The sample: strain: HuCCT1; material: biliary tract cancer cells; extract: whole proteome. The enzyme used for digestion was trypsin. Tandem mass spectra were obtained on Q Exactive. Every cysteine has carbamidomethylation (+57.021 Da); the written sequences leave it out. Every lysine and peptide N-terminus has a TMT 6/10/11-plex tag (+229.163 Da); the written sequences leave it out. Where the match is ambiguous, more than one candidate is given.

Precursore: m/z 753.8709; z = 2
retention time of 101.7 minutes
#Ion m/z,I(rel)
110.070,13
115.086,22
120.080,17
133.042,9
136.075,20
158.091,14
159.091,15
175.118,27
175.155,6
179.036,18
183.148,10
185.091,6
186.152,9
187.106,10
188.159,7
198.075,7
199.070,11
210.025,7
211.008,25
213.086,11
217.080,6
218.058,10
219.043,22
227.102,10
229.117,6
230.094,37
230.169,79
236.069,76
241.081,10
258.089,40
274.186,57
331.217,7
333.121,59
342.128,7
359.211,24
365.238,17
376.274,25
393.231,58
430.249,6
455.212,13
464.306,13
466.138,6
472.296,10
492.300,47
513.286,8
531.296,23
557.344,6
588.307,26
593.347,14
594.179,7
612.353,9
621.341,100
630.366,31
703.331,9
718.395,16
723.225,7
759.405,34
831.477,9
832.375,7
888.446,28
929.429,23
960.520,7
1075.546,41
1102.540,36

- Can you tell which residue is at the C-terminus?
  Glycine, i.e. G.

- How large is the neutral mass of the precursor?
  Result 1505.727 Da; calc: (m/z − 1.00728) × 2.

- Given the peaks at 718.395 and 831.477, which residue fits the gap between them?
  Observed 113.082, residue mass 113.084, matched to leucine or isoleucine (L/I).

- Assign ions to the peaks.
  236.07 = y2, 333.12 = y3, 393.23 = b1, 492.30 = b2, 621.34 = b3, 718.40 = b4, 831.48 = b5, 960.52 = b6, 1075.55 = b7, 218.06 = y2-H2O, 365.24 = a1, 464.31 = a2, 593.35 = a3, 455.21 = int PIED, 133.04 = imm(C(cam)), 136.08 = imm(Y), 230.17 = intact tag

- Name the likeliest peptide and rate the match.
  YVEPIEDVPCG
Reliability: 99%

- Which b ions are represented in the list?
  b1, b2, b3, b4, b5, b6 and b7.

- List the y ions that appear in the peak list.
  y2 and y3.